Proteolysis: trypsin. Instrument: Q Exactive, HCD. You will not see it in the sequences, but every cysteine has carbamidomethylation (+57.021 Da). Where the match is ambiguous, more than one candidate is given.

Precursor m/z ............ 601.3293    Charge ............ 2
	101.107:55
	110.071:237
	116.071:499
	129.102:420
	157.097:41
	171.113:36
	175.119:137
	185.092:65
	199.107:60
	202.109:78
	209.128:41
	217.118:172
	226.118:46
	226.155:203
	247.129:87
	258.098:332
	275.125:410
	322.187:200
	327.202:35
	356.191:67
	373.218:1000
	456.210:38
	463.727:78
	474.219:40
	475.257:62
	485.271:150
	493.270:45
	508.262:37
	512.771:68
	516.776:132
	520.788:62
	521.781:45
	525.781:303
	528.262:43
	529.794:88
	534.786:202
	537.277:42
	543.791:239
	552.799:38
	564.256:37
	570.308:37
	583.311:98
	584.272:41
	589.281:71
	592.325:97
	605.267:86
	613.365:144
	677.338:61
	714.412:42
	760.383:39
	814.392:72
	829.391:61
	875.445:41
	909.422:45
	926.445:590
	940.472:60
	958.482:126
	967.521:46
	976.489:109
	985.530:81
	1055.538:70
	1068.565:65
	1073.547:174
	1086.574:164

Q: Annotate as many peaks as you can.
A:
116.071: y1+
217.118: y2+
589.281: y6+
875.445: y9+
976.489: y10+
1073.547: y11+
537.277: y11++
226.155: b2+
327.202: b3+
485.271: b5+
613.365: b6+
985.530: b10+
493.270: b10++
1086.574: b11+
543.791: b11++
199.107: y2-H2O+
474.219: y5-H2O+
958.482: y10-H2O+
1055.538: y11-H2O+
209.128: b2-NH3+
967.521: b10-H2O+
1068.565: b11-H2O+
534.786: b11-H2O++
101.107: a1+
592.325: precursor-H2O++

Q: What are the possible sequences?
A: KPTSAKPSSTTP
Confidence in the match: highly likely, 90%

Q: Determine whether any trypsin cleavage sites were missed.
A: It has none.

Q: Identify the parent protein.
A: Microtubule-associated protein 4 (MAP4, P27816), residues 907 to 918.